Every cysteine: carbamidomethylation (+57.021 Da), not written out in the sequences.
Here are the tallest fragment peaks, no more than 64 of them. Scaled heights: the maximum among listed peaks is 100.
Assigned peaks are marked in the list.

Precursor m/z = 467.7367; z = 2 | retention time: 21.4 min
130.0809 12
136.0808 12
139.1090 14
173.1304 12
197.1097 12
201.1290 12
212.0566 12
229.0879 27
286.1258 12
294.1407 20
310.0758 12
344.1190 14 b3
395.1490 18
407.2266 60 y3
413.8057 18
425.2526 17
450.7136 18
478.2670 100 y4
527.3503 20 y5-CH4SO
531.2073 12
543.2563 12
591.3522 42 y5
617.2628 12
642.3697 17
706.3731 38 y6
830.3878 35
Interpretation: NNDIALM(+15.99)K (confidence 99%)
Calculated monoisotopic mass: 933.4590 Da; Matched intensity: 46%; Cleavages seen: 4 of 7; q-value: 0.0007; Neutral mass: 933.459 Da; Residues whose order the peaks leave open: L6-K8

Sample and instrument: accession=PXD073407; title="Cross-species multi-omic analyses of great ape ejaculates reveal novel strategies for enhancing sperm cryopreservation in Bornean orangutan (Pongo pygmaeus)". The study covers Pan troglodytes and Pongo pygmaeus. Sample details: material: seminal plasma. The digest was prepared with trypsin. Instrument of acquisition: Orbitrap Fusion.